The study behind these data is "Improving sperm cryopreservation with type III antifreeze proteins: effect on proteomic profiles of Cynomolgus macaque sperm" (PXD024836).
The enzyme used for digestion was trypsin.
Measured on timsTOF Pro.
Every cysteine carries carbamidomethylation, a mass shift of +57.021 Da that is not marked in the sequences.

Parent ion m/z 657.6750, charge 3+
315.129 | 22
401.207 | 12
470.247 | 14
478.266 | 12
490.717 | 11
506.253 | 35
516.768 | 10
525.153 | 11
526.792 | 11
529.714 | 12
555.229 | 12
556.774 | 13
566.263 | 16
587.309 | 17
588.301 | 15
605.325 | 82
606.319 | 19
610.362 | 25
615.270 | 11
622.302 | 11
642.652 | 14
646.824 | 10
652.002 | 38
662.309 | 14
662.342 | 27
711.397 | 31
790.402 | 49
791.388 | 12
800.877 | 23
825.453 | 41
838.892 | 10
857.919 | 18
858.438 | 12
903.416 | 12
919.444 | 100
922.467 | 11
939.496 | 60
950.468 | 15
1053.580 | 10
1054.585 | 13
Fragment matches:
* 610.36 = y5
* 825.45 = y7
* 939.50 = y8
* 470.25 = y8++
* 526.79 = y9++
* 506.25 = b4
* 605.33 = b5
* 662.34 = b6
* 790.40 = b7
* 919.44 = b8
* 516.77 = b9++
* 922.47 = y8-NH3
* 646.82 = y11-NH3++
* 587.31 = b5-H2O
* 588.30 = b5-NH3
* 622.30 = b11-NH3++
* 652.00 = prec-NH3+++
* 315.13 = internal-GQE
First choice: KETFVGQELNNTNVHLK
Confidence in the match: very strong
Molecular formula: C86H139N25O28
Precursor error: -9.6 ppm
Matched intensity: 65%
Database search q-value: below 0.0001
Order not shown by the fragments: K1-F4, N11-T12, N13-K17